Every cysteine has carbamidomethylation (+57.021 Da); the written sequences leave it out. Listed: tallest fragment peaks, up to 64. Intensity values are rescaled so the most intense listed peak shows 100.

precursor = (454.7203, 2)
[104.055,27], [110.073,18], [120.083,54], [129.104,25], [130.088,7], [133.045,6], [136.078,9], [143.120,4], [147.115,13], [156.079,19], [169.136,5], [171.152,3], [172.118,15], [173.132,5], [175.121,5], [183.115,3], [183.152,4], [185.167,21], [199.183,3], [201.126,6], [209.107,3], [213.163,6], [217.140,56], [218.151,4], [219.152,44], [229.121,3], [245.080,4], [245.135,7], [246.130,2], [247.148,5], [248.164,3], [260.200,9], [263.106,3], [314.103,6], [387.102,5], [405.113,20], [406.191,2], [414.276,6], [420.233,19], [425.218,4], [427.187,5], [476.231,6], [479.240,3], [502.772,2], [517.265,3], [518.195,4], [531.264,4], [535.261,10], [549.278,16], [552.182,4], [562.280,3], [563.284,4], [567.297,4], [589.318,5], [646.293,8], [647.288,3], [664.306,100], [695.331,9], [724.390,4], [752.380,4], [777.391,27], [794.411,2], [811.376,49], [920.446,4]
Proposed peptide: MLEDCLK, secure, 99%
PTMs: only the fixed ones | Calculated monoisotopic mass: 907.4143 Da | Bonds covered: 6 of 6 | Source protein: TetR family transcriptional regulator (RAK27_01390, A0AAW9K1M7) | Protein positions: 74-80 | Precursor neutral mass: 907.426 Da | Residues the ladder does not order: none
Peak identities:
147.12 → y1
260.20 → y2
420.23 → y3
535.26 → y4
664.31 → y5
777.39 → y6
245.14 → b2
129.10 → y1-18
130.09 → y1-17
646.29 → y5-18
217.14 → a2
387.10 → int. EDC-18
405.11 → int. EDC
518.20 → int. LEDC
104.06 → imm. M
133.05 → imm. C(cam)

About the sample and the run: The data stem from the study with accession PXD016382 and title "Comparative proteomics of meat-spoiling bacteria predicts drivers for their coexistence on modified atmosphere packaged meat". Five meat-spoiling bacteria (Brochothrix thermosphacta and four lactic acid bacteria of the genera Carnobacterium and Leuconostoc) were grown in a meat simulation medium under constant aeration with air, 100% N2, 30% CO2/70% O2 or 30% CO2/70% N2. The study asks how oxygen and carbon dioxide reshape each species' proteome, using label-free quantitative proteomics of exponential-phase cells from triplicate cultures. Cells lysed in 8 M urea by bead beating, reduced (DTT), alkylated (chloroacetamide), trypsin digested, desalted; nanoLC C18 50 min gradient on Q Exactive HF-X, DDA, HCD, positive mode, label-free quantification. Sample conditions: material: bacterial cells; medium: meat simulation medium; time: exponential growth phase. The digesting enzyme was trypsin. Which instrument and fragmentation? Q Exactive HF-X and HCD.